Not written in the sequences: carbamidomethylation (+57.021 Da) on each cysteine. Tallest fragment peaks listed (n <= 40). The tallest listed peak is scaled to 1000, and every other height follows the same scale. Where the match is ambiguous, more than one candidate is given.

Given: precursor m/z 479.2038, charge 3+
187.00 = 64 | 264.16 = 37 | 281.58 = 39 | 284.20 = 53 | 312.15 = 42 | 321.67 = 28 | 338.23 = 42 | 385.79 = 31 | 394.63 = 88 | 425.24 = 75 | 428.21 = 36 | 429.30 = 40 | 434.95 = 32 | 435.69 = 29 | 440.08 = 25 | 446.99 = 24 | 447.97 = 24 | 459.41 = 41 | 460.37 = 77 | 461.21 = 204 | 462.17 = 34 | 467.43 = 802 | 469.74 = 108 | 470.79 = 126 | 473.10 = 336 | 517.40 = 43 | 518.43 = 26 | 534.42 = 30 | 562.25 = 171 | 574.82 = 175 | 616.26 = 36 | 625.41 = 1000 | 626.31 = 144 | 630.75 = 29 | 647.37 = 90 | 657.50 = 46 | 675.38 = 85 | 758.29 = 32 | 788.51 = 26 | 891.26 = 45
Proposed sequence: DATDDFEDVGHSK
Estimated probability: 99%
Alternatives: none close
Modifications: none | Monoisotopic mass: 1434.5899 Da | Error: -0.2 ppm | Backbone bonds with an ion: 6 of 12 | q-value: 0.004 | Measured neutral mass: 1434.590 Da | Residues the ladder does not order: D1-A2, D5-E7, G10-K13
Assigned peaks:
* 428.21 = y4
* 264.16 = y5^2
* 321.67 = y6^2
* 517.40 = y9^2
* 574.82 = y10^2
* 625.41 = y11^2
* 187.00 = b2
* 647.37 = b6-18
* 891.26 = b8-18
* 473.10 = prec-18^3

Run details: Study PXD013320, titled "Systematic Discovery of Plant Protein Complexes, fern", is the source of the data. Taxon: Ceratopteris richardii. Conditions of this sample: run type: fraction series; material: frond extract; extract: native extract, size exclusion chromatography. Enzyme used for proteolysis: trypsin. Instrument: Orbitrap Fusion. Fragments were measured at unit resolution, so match them within 0.5 m/z.